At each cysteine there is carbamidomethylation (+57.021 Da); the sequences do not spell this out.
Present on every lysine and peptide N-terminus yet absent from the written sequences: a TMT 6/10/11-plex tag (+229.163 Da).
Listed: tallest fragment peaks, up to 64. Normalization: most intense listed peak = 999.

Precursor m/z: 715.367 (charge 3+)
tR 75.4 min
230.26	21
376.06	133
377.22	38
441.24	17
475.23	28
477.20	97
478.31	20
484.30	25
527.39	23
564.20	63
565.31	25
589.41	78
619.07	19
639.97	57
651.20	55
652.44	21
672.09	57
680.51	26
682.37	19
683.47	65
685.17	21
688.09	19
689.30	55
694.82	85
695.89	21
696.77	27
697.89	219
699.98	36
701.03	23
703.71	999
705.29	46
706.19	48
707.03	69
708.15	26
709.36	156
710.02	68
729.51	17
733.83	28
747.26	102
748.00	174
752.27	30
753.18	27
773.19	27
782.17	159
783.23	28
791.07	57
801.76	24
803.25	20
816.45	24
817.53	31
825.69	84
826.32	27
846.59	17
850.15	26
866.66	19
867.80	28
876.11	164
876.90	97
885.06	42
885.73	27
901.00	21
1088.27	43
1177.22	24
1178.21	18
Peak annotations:
ion	m/z
y1 +K	376.06
y2 +T	477.20
y3 +S	564.20
y4 +S	651.20
y5 +T	752.27
y7^2 +TN	484.30
b10^2	696.77
b11^2 +T	747.26
b14-18^2	876.11
b12-18^2 or b12-17^2	782.17
b13-18^2 or b13-17^2	825.69
precursor-18^3	709.36
y1 13C	377.22
y2 13C	478.31
y3 13C	565.31
Match: SELCESLETNTSSTK
Estimated probability: 99%
Share of listed intensity explained: 28%; Neutral mass: 2143.079 Da

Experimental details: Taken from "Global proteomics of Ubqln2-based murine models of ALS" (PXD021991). The study's record names Homo sapiens and Mus musculus. The sample: material: hippocampus; tmt channels: Ubqln2 knockout and wild type littermates mixed; method: TMT10-plex SPS-MS3, Orbitrap Fusion; fraction: 10. enzyme=trypsin. Fragmentation by CID. Fragment tolerance: 0.5 m/z.